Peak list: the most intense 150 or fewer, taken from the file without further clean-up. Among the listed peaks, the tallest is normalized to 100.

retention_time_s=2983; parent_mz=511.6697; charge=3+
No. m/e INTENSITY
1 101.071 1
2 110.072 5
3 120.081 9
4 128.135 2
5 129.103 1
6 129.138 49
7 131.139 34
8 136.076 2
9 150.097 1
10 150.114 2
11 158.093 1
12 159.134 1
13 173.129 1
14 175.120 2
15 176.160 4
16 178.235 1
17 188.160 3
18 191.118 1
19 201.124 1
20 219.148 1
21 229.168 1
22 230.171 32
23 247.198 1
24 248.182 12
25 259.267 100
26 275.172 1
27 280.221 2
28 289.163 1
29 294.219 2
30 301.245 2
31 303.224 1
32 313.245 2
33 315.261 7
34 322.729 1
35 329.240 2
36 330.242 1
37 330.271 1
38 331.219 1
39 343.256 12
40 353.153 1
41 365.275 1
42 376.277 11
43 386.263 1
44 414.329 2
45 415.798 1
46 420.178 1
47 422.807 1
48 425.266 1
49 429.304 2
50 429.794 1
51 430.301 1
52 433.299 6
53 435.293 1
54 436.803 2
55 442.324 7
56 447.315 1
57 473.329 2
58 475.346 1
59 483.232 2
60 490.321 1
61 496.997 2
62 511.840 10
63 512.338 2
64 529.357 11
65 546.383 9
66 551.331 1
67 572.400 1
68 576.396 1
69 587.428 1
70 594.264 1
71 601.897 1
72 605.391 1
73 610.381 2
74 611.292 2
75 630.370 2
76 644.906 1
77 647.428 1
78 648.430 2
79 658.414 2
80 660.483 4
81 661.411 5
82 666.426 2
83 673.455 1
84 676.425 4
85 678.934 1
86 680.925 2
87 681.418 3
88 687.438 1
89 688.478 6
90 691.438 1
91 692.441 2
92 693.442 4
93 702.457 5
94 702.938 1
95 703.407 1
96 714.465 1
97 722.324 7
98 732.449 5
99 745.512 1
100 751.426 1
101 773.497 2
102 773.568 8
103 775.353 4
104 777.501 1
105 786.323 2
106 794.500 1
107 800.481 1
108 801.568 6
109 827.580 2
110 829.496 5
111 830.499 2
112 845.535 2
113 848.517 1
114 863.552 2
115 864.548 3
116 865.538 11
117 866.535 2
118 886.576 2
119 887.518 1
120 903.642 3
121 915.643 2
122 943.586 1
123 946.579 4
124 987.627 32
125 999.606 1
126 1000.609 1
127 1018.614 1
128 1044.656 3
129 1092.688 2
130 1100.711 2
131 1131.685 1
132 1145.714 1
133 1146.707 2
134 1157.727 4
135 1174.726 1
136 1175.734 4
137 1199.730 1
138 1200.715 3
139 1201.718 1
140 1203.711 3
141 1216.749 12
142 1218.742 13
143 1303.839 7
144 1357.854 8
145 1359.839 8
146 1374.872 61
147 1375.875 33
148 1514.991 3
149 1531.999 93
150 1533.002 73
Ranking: {"[+229.1629]-K[+229.1629]TLADLGK[+229.1629]": 0.99}
Monoisotopic mass: 1531.9906 Da
Matched intensity: 35%
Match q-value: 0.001
Organism: Bacillus subtilis
Peak labels:
ion	m/z
reporter ion	128.135
reporter ion	129.138
reporter ion	131.139
whole tag	230.171
b1^2	294.219
y1	376.277
y2	433.299
b4^2	436.803
y3-NH3	529.357
y3	546.383
b1	587.428
a2	660.483
y4	661.411
b2	688.478
y5	732.449
a3	773.568
b3	801.568
y6	845.535
y7	946.579
b5	987.627
b6	1100.711
b7	1157.727
p	1533.002

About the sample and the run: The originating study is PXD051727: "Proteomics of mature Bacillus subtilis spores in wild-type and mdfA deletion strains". Derived from Bacillus subtilis PY79. Recorded for this sample: strain: PY79; material: mature spores; extract: high pH reversed-phase peptide fraction; fraction: 7. Digested with trypsin. Spectra were acquired on Orbitrap Fusion.